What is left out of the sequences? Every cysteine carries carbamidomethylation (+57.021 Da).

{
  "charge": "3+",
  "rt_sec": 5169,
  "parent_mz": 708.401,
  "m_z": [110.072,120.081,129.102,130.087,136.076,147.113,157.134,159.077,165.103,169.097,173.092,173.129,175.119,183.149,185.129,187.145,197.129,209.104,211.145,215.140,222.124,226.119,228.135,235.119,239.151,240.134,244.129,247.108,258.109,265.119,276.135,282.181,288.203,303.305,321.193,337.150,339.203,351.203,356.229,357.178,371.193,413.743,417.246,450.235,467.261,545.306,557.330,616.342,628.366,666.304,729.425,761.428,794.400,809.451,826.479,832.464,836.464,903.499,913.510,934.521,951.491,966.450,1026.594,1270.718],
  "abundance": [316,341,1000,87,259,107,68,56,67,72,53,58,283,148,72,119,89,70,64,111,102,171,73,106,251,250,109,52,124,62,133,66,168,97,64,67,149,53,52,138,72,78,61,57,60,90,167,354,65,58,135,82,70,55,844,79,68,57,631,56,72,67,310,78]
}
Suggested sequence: QKVQELQDKLSPLAQELR, probability 0.99
Modifications: none; Explained intensity: 55%; Bond coverage: 10 of 17; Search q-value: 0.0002; Protein: Apolipoprotein A-I (APOA1, P15497); Location: 155-172; Species: Bos taurus; Residues whose order the peaks leave open: Q1-V3, Q4-K9
Ion assignments: b2-H2O²⁺ 120.081 | internal LA-CO 157.134 | y1 175.119 | internal PL-CO 183.149 | internal LA 185.129 | internal PL 211.145 | internal VQ 228.135 | b2-H2O 239.151 | b2-NH3 240.134 | internal DK 244.129 | internal QE 258.109 | internal PLA 282.181 | y2 288.203 | b3-NH3 339.203 | b3 356.229 | internal VQE 357.178 | internal QEL 371.193 | y7²⁺ 413.743 | y3 417.246 | b4-NH3 467.261 | y4 545.306 | y5 616.342 | y6 729.425 | y7-NH3 809.451 | y7 826.479 | b7-H2O 836.464 | y8 913.510 | b8-H2O 951.491 | y9 1026.594

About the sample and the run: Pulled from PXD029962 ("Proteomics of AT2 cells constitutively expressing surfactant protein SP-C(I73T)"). The sample analysed here came from Mus musculus. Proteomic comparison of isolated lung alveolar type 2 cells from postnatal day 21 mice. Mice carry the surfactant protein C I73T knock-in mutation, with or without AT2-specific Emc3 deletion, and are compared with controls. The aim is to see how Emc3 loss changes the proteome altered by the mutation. The digesting enzyme was trypsin. Instrument: Q Exactive HF, HCD.